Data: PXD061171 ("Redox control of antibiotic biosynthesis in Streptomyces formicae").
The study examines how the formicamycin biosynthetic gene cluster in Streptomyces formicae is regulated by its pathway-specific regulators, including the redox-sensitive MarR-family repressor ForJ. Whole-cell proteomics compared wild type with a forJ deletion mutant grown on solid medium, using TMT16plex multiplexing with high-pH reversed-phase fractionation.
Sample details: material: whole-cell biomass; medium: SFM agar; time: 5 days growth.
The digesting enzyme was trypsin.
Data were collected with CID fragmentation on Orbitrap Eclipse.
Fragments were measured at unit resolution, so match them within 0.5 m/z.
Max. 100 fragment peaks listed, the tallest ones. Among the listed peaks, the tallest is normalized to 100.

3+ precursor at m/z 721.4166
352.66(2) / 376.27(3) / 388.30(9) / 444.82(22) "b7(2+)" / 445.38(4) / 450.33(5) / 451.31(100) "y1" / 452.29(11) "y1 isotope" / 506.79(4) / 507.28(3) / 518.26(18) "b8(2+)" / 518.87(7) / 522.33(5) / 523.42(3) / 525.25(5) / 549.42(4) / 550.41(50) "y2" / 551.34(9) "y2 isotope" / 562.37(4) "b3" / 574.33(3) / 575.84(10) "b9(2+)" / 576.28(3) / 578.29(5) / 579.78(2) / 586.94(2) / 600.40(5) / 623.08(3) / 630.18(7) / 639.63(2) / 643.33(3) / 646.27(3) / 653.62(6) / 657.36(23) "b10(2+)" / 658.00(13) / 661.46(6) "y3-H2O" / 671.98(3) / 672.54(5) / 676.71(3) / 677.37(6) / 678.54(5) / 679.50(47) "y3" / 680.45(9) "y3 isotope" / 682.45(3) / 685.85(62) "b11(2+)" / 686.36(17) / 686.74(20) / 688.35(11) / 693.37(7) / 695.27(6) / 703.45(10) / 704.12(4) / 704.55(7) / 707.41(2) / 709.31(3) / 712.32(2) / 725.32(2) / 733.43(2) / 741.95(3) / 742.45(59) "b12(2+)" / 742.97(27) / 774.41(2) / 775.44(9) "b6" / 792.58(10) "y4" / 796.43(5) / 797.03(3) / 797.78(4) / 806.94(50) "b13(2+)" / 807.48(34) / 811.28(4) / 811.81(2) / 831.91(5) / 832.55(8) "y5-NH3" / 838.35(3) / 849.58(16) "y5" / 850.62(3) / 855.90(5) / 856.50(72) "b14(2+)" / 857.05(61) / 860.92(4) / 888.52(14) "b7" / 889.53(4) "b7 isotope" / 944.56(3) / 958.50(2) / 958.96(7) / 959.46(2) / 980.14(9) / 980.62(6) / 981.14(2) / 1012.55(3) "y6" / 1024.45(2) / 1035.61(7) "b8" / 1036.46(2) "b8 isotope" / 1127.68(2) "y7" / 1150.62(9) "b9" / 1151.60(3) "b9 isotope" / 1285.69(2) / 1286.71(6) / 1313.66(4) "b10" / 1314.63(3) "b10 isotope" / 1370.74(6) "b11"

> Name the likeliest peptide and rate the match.
1. [+304.2071]-TGVAAALFDYGIEVK[+304.2071], 0.99

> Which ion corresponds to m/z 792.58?
The peak at m/z 792.58 is the ion y4, which here means the last 4 residues (IEVK), charge 1+.